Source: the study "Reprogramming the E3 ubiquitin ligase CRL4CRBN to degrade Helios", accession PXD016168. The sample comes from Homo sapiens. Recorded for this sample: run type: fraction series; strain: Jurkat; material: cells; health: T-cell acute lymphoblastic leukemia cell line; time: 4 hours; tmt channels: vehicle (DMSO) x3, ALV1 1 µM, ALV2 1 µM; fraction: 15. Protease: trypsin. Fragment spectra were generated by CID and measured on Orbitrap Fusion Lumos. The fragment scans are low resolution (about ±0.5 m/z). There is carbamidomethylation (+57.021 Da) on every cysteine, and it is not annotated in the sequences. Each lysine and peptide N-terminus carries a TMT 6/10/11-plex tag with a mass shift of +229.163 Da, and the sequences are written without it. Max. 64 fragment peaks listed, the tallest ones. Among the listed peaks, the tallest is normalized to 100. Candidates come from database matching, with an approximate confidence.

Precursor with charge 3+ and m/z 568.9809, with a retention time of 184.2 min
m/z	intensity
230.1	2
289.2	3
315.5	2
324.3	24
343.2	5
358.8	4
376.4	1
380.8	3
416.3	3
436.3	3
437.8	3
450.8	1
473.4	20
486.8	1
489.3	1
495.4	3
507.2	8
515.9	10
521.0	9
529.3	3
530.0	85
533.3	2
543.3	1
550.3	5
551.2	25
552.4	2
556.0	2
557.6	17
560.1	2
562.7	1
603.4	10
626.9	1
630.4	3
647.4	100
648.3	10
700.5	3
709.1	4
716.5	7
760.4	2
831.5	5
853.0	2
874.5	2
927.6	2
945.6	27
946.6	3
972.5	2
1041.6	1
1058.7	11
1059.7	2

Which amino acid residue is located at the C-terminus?
R, arginine.

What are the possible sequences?
* IPYLDNLPNFNR (0.99)

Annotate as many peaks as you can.
* 289.2 = y2
* 324.3 = y5 2+
* 343.2 = b1
* 380.8 = y6 2+
* 416.3 = b5 2+
* 436.3 = y3
* 437.8 = y7 2+
* 473.4 = b6 2+
* 495.4 = y8 2+
* 521.0 = b7-H2O 2+
* 530.0 = b7 2+
* 550.3 = y4
* 603.4 = b3
* 630.4 = y5-NH3
* 647.4 = y5
* 648.3 = y5 M+1
* 709.1 = b10 2+
* 716.5 = b4
* 760.4 = y6
* 831.5 = b5
* 874.5 = y7
* 945.6 = b6
* 946.6 = b6 M+1
* 972.5 = y8-NH3
* 1058.7 = b7
* 1059.7 = b7 M+1

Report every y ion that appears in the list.
y2, y3, y4, y5, y6, y7 and y8.